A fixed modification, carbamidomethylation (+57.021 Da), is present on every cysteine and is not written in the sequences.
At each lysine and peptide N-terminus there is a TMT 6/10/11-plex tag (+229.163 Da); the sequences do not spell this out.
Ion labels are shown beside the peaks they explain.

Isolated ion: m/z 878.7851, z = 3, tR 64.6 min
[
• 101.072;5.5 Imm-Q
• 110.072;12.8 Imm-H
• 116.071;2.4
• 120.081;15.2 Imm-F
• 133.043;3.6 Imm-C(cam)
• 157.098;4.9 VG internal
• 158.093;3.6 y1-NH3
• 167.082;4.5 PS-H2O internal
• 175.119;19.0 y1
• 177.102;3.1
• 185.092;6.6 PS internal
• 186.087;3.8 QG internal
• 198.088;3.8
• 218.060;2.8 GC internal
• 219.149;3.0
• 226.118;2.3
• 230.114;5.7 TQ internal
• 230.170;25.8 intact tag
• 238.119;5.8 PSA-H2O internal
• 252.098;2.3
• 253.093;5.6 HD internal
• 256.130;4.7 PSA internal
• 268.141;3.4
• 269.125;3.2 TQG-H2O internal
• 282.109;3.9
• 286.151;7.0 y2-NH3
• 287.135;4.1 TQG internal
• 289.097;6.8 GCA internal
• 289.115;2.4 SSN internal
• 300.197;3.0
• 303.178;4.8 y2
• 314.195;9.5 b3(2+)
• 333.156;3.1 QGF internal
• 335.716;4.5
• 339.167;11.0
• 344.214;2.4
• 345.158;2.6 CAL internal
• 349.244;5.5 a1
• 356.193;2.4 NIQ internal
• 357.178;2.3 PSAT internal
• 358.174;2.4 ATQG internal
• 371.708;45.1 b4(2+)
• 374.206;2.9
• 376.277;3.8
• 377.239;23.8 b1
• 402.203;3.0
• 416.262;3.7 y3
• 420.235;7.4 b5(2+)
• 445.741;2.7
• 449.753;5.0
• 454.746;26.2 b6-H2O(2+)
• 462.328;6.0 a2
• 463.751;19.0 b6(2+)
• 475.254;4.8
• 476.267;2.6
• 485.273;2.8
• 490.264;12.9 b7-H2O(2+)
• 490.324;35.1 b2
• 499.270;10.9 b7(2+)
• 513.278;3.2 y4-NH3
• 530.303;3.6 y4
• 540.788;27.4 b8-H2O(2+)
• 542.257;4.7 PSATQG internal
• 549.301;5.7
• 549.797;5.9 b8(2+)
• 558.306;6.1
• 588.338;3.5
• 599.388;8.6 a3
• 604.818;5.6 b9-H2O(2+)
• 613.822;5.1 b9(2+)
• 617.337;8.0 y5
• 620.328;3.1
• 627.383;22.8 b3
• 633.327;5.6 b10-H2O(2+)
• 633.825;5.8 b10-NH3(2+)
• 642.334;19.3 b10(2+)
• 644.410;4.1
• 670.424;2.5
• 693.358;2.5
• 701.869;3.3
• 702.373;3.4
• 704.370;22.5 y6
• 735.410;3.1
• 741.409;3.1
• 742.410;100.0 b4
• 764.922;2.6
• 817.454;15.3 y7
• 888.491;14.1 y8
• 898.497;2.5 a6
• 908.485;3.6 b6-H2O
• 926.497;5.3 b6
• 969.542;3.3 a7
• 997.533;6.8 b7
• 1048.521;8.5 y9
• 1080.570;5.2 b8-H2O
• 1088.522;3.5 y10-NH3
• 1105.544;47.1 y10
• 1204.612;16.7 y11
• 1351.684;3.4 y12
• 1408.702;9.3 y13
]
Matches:
  FLHDPSATQGFVGCALSSNIQR: 0.99
Modified residues: only the fixed ones; Formula: C112[13C]4H181N32[15N]O35S; Precursor error: +4.2 ppm; Bond coverage: 21 of 21; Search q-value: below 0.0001; Precursor neutral mass: 2633.333 Da; Residues whose order the peaks leave open: none

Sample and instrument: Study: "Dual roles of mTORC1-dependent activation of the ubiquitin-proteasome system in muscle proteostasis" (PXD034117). Biological source: Mus musculus. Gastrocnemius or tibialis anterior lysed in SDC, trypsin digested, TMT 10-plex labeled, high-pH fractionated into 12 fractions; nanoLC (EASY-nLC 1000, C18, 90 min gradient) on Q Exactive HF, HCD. Digested with trypsin. Run on Q Exactive HF.